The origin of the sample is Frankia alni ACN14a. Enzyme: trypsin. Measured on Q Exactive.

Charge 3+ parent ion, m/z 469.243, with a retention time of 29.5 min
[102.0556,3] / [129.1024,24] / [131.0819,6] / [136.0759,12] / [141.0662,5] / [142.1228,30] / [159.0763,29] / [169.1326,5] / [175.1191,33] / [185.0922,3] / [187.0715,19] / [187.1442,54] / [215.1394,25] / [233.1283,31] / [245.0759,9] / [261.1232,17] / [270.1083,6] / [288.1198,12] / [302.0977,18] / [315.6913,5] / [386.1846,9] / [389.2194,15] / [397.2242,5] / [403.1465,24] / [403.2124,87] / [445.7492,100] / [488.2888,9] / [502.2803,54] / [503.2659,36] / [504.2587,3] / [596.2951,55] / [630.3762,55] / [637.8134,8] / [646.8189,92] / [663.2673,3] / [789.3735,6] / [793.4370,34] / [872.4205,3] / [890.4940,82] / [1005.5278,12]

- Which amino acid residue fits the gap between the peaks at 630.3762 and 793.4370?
  It works out to 163.0608, which fits tyrosine (Y) (residue mass 163.0633).

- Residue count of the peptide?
  Number of residues: 12.

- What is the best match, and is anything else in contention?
  1. ITGEDPYKVPMR	0.99

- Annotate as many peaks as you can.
  445.7492 -> y7++; 646.8189 -> y11++; 403.2124 -> y3; 890.4940 -> y7; 596.2951 -> y10++; 630.3762 -> y5; 502.2803 -> y4; 187.1442 -> a2; 503.2659 -> y8++; 793.4370 -> y6; 175.1191 -> y1; 233.1283 -> internal-PY-CO; 159.0763 -> internal-TG; 215.1394 -> b2; 403.1465 -> internal-TGED; 187.0715 -> internal-GE; 302.0977 -> internal-GED; 261.1232 -> internal-PY; 389.2194 -> internal-PYK; 288.1198 -> internal-TGE; 1005.5278 -> y8; 136.0759 -> imm Y; 245.0759 -> internal-ED; 488.2888 -> internal-PYKV; 386.1846 -> y3-NH3; 637.8134 -> y11-H2O++; 131.0819 -> internal-TG-CO; 270.1083 -> internal-TGE-H2O; 397.2242 -> y6++; 141.0662 -> internal-TG-H2O; 315.6913 -> y5++; 102.0556 -> imm E